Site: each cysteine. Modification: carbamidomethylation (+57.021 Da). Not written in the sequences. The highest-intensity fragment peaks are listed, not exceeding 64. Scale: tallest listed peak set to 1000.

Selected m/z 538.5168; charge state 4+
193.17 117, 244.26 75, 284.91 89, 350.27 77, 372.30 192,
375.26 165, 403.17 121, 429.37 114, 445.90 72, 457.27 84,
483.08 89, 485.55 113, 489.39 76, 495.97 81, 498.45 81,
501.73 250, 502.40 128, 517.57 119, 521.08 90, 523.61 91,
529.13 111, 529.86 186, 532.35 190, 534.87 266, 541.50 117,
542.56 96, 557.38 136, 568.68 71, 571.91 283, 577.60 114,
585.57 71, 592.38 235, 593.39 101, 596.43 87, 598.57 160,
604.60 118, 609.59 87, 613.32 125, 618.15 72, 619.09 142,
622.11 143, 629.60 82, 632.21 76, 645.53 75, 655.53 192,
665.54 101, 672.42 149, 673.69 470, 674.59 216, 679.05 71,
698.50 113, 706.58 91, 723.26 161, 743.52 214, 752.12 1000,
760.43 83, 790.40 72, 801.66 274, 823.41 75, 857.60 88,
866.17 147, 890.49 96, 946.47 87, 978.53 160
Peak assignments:
y2 +PK 244.26
y3 +K 372.30
y4 +G 429.37
y5 +Q 557.38
y6 +D 672.42
y7 +A 743.52
y8^2 +F 445.90
y11^2 +RQD 645.53
y12^2 +G 673.69
y14^2 +GV 752.12
y15^2 +V 801.66
y16^2 +E 866.17
y8 or b17^2 890.49
Best match: EAGYEVGVGRQDFADQGKPK
Estimated confidence: 0.99
Molecular formula: C93H143N27O32; Mass error: -0.5 ppm; Intensity explained: 33%; Backbone bonds with an ion: 12 of 19; Measured neutral mass: 2150.038 Da

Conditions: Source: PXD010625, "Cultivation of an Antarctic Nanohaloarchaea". The digest was prepared with trypsin. The spectra were recorded on Orbitrap Fusion Lumos. Low-resolution MS/MS; allow 0.5 m/z on fragment masses.